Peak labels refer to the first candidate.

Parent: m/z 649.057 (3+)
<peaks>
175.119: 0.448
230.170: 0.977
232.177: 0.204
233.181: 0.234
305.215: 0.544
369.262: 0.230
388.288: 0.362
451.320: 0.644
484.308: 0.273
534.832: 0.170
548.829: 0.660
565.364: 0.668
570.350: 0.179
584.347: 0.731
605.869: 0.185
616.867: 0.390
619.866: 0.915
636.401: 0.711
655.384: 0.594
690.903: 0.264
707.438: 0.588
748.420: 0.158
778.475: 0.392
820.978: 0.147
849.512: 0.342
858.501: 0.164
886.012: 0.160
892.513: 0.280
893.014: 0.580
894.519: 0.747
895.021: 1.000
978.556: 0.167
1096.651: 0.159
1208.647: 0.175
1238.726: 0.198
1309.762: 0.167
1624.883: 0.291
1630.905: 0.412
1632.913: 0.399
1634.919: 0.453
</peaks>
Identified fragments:
- b6^2, 619.866
- b5^2, 584.347
- y3, 636.401
- y2, 565.364
- b4^2, 548.829
- y1, 451.320
- b7^2, 655.384
- y4, 707.438
- cleaved tag, 305.215
- y5, 778.475
- y6, 849.512
- b3^2, 484.308
- b8^2, 690.903
- b1^2, 369.262
- b6, 1238.726
- y9, 1208.647
- b7, 1309.762
- y7, 978.556
- b4, 1096.651
Suggested sequence: [TMTpro]-K[TMTpro]TEEAAAANK[TMTpro]
Posterior probability: 99%
Formula: C66[13C]21H148N16[15N]6O26
Matched intensity: 51%
Backbone bonds with an ion: 8 of 9
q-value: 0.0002
Observed mass: 1944.149 Da

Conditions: Experimental condition: organism: Homo sapiens; influenza A virus; strain: A549; material: cells; fraction: F14. Proteins were subjected to digestion with trypsin. Dissociation method: HCD.